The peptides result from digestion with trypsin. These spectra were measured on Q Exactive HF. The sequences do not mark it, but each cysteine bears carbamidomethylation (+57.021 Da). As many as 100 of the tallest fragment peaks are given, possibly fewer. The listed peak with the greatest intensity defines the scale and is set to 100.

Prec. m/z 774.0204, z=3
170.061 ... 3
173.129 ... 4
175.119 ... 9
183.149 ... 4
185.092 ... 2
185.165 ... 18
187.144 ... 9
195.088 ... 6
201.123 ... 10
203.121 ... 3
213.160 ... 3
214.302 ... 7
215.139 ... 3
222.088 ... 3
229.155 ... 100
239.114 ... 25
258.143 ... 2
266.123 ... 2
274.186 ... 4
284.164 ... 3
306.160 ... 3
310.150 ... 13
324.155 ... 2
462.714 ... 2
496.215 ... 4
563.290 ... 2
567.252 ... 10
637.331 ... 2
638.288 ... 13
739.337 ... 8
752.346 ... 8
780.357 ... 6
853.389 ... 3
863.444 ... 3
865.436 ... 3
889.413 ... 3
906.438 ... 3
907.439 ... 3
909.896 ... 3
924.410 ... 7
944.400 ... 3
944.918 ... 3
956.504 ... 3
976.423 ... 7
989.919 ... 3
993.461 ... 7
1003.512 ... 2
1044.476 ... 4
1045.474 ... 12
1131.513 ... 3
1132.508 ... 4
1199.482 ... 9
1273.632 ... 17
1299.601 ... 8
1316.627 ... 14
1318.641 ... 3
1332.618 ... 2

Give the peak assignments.
- internal LS-CO, 173.13
- internal LS, 201.12
- y2, 229.16
- b2, 239.11
- internal HQ, 266.12
- b3, 310.15
- b10++, 462.71
- b5, 496.22
- internal PLSHQ, 563.29
- b6, 567.25
- b7, 638.29
- b8, 739.34
- b9, 853.39
- b18++, 909.90
- b10, 924.41
- b19++, 989.92
- b12, 1199.48

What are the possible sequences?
{"THAGEAATNACDPLSHQGCIPL": "99%"}

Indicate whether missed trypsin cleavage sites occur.
Zero missed sites.

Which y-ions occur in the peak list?
y2.

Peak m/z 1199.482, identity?
m/z 1199.482 is assigned as b12, that is, the first 12 residues (THAGEAATNACD), charge 1+.

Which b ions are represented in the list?
b2, b3, b5, b6, b7, b8, b9, b10, b12, b18 and b19.